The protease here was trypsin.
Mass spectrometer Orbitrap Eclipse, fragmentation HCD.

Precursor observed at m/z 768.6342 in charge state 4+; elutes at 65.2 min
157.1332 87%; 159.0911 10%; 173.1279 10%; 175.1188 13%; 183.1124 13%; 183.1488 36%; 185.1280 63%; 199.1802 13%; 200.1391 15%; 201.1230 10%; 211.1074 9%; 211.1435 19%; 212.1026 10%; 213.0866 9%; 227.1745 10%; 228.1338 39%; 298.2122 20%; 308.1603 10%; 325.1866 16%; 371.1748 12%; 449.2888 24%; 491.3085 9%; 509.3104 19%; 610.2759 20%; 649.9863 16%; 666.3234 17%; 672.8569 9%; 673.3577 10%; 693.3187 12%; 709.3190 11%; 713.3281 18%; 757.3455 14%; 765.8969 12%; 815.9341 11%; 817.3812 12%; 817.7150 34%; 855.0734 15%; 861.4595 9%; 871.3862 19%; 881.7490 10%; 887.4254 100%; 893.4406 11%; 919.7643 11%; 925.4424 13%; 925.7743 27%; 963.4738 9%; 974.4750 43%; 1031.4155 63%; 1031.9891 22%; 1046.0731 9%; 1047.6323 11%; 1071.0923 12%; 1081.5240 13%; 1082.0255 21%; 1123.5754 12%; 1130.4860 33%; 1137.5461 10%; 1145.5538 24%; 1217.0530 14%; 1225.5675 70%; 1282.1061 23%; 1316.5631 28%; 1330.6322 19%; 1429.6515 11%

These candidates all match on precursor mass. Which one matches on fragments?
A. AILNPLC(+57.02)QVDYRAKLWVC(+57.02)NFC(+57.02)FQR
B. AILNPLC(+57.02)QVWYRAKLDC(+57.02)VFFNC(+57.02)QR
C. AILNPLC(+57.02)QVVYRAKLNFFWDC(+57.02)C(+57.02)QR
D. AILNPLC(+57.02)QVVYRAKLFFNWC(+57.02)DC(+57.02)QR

Which one? A, AILNPLC(+57.02)QVDYRAKLWVC(+57.02)NFC(+57.02)FQR.

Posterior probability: 99%
Peak annotations: a2 = 157.1332, imm(W) = 159.0911, y1 = 175.1188, internal PL-CO = 183.1488, b2 = 185.1280, internal IL-CO = 199.1802, internal AK = 200.1391, internal PL = 211.1435, internal NP = 212.1026, internal IL = 227.1745, internal LN = 228.1338, b3 = 298.2122, internal LNP = 325.1866, internal PLC(+57.02) = 371.1748, b5 = 509.3104, y4 = 610.2759, y14+++ = 649.9863, internal PLC(+57.02)QVD = 713.3281, y5 = 757.3455, y18+++ = 817.3812, y18+++ isotope = 817.7150, y19+++ = 855.0734, y6 = 871.3862, y20+++ = 887.4254, y21+++ = 925.4424, y21+++ isotope = 925.7743, y14++ = 974.4750, y7 = 1031.4155, y15++ = 1031.9891, y16++ = 1081.5240, y16++ isotope = 1082.0255, y8 = 1130.4860, y17++ = 1145.5538, y18-NH3++ = 1217.0530, y18++ = 1225.5675, y19++ = 1282.1061, y9 = 1316.5631, y20++ = 1330.6322, y10 = 1429.6515